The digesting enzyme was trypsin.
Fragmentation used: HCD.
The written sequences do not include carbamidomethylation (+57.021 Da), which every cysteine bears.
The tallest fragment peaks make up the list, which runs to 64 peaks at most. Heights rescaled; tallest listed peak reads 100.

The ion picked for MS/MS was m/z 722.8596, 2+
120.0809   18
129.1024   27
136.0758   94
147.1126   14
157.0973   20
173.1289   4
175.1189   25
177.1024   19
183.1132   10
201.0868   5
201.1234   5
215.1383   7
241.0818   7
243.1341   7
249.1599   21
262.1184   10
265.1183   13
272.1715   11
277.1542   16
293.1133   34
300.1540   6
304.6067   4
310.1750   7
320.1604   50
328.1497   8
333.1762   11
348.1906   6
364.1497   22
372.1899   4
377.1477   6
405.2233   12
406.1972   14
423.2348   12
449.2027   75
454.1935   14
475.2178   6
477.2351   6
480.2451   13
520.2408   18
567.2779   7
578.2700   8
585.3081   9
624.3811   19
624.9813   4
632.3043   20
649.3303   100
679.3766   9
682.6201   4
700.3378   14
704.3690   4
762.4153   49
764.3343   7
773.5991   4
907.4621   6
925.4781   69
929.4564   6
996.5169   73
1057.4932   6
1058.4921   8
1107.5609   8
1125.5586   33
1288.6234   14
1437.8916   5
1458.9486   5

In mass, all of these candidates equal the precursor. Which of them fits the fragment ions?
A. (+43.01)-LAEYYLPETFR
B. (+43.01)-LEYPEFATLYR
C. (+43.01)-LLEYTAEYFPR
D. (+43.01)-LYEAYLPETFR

It's D: (+43.01)-LYEAYLPETFR.

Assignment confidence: 99%
Peaks accounted for:
  649.3303 y5
  136.0758 imm. Y
  449.2027 b3
  996.5169 y8
  925.4781 y7
  320.1604 b2
  762.4153 y6
  293.1133 internal YE
  1125.5586 y9
  129.1024 a1
  175.1189 y1
  364.1497 internal YEA
  249.1599 internal YL-CO
  157.0973 b1
  632.3043 y5-NH3
  120.0809 imm. F
  520.2408 b4
  277.1542 internal YL
  1288.6234 y10
  265.1183 internal YE-CO
  405.2233 y3-H2O
  423.2348 y3
  328.1497 internal PET
  907.4621 y7-H2O
  477.2351 internal EAYL
  475.2178 internal PETF
  348.1906 internal AYL
  201.0868 internal EA